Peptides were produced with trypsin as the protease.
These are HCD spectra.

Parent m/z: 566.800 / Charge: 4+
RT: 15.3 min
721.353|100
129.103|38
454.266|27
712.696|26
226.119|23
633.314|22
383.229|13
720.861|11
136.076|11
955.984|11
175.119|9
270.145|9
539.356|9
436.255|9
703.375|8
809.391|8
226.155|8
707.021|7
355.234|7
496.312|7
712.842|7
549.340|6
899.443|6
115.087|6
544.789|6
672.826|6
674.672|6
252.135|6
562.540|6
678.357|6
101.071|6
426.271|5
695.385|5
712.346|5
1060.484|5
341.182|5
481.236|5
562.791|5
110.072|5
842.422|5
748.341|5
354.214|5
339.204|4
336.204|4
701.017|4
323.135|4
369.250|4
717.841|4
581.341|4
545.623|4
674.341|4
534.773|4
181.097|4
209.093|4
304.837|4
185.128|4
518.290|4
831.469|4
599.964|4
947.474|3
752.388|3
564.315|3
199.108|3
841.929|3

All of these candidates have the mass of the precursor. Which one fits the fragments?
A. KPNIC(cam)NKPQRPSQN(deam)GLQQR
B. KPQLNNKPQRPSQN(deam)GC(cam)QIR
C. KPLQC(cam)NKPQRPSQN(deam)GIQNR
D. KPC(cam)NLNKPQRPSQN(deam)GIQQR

Candidate B: KPQLNNKPQRPSQN(deam)GC(cam)QIR. Compare the matched b and y ions: 3 for A, 16 for B, 5 for C and 3 for D.

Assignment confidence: confident
Matched peaks: 175.119 (y1), 633.314 (y5), 748.341 (y6), 1060.484 (y9), 672.826 (y11++), 721.353 (y12++), 481.236 (y12+++), 842.422 (y14++), 899.443 (y15++), 599.964 (y15+++), 955.984 (y16++), 712.696 (y18+++), 534.773 (y18++++), 226.155 (b2), 354.214 (b3), 581.341 (b5), 695.385 (b6), 712.346 (y12-H2O++), 712.842 (y12-NH3++), 947.474 (y16-NH3++), 336.204 (b3-H2O), 564.315 (b5-NH3), 678.357 (b6-NH3), 562.540 (prec-NH3++++), 226.119 (internal PQ), 339.204 (internal PQL), 101.071 (Imm-Q), 562.791 (prec-NH3++++ M+1)